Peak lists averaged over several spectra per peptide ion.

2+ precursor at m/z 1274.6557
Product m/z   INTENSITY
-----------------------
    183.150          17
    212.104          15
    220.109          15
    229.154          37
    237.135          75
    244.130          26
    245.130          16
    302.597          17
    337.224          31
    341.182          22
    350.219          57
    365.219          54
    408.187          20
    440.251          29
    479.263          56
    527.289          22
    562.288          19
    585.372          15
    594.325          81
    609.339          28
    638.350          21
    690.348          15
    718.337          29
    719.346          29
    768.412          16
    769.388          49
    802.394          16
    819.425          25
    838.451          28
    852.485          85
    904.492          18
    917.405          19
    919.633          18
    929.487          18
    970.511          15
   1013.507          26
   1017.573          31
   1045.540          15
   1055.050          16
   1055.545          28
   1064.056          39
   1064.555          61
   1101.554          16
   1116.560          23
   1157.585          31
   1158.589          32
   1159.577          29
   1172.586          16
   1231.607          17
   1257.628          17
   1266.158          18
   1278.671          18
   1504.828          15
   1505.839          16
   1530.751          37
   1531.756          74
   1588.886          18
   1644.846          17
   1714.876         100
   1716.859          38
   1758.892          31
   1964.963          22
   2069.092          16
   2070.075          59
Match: VHLEPTINLPLSN(deam)NWGSINTEAK (prob. 0.70); or VHLEPTINLPLSNN(deam)WGSINTEAK (prob. 0.20)
Protein: LPS-assembly protein LptD (lptD, P31554) | Location: 430-452 | Organism: Escherichia coli
Annotated peaks, assuming the first: 237.135 b2, 350.219 b3, 479.263 b4, 562.288 y5, 802.394 y8-NH3, 819.425 y8, 904.492 b8, 1017.573 b9, 1101.554 b20²⁺, 1157.585 b21-NH3²⁺, 1266.158 precursor-NH3²⁺, 1531.756 y14, 1644.846 y15, 1758.892 y16, 2070.075 y19

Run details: The biological material was derived from Escherichia coli. Spectra were acquired by HCD fragmentation.